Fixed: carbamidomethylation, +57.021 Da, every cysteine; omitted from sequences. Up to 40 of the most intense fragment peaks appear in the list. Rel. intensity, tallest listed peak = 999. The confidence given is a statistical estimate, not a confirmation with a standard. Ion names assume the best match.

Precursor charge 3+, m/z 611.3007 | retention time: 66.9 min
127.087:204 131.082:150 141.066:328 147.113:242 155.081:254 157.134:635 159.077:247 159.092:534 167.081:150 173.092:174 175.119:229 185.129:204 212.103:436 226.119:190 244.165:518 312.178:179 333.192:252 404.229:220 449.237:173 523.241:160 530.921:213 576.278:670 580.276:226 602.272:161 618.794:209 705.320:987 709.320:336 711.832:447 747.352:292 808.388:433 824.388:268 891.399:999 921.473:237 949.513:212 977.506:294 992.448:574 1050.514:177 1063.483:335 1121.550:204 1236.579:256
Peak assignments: {"175.119": "y1 +R", "312.178": "y2 +H", "449.237": "y3 +H", "580.276": "y4 +M", "709.320": "y5 +E", "808.388": "y6 +V", "921.473": "y7 +I", "1050.514": "y8 +E", "1121.550": "y9 +A", "1236.579": "y10 +D", "618.794": "y10^2", "711.832": "y11^2 +W", "747.352": "y12^2 +A", "530.921": "y13^3 +P", "824.388": "y14^2 +G", "185.129": "b2 +AL", "157.134": "a2", "226.119": "internal GPA", "159.092": "immonium W"}
Assignment: ALGPAWDAEIVEMHHR
Probability correct: 0.99
Modified residues: none; Molecular formula: C81H122N24O23S; Calculated monoisotopic mass: 1830.8835 Da; Matched intensity: 42%; Bond coverage: 14 of 15; Residues whose order the peaks leave open: A1-L2

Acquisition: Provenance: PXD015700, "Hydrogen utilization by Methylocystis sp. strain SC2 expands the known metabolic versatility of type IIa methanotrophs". The biological material was derived from Methylocystis hydrogenophila. Sample details: strain: SC2; material: cells. Protease used: trypsin. What were the spectra measured on? Q Exactive.